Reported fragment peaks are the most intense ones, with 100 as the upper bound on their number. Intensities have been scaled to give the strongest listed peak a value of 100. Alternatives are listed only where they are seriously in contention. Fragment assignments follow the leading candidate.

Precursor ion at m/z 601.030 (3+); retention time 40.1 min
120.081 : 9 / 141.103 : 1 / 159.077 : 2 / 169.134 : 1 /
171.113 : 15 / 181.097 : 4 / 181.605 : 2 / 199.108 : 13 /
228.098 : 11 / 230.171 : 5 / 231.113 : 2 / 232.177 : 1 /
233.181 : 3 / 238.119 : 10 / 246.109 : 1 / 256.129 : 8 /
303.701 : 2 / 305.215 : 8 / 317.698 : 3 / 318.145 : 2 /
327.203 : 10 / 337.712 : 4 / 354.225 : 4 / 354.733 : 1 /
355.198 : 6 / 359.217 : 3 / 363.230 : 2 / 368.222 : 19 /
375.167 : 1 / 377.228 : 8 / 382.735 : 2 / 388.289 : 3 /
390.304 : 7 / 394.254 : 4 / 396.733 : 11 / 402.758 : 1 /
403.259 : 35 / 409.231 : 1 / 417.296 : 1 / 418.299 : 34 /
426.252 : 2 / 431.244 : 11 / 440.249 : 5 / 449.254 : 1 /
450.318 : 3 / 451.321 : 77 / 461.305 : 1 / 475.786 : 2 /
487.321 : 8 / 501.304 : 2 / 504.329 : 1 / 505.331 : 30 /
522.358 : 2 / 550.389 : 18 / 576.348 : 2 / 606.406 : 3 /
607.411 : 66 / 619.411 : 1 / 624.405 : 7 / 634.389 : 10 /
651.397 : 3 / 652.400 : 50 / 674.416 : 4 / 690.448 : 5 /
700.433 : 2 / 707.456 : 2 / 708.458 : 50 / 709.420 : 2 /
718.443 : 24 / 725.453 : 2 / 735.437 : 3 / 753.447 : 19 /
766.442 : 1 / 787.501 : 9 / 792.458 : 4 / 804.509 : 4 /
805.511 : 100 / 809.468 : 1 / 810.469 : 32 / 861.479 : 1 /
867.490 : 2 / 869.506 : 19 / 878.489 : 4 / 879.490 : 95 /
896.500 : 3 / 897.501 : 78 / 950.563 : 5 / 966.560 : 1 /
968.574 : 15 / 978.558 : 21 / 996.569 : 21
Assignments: 451.321: y1 +K(+304.21), 550.389: y2 +V, 607.411: y3 +G, 708.458: y4 +T, 354.733: y4²⁺, 805.511: y5 +P, 403.259: y5²⁺, 418.299: b1 +(+304.21)-I, 505.331: b2 +S, 652.400: b3 +F, 753.447: b4 +T, 810.469: b5 +G, 897.501: b6 +S, 996.569: b7 +V, 690.448: y4-H2O, 787.501: y5-H2O, 394.254: y5-H2O²⁺, 487.321: b2-H2O, 634.389: b3-H2O, 735.437: b4-H2O, 792.458: b5-H2O, 879.490: b6-H2O, 978.558: b7-H2O, 390.304: a1, 624.405: a3, 725.453: a4, 869.506: a6, 968.574: a7, 159.077: int TG, 171.113: int PT-CO, 181.097: int PT-H2O, 199.108: int PT, 228.098: int TGS-H2O, 238.119: int PTG-H2O, 246.109: int TGS, 256.129: int PTG, 355.198: int VPTG, 120.081: F immonium, 305.215: cleaved tag
Top candidate: (+304.21)-ISFTGSVPTGVK(+304.21) 0.99
Theoretical neutral mass: 1800.0642 Da
Species: Mus musculus
Residues the ladder does not order: none

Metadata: The sample analysed here came from Mus musculus. Recorded for this sample: multiplex: pooled TMTpro-16plex channels of mixed experimental conditions. Proteolysis was carried out with trypsin. Tandem mass spectra were obtained on Orbitrap Eclipse by means of HCD fragmentation.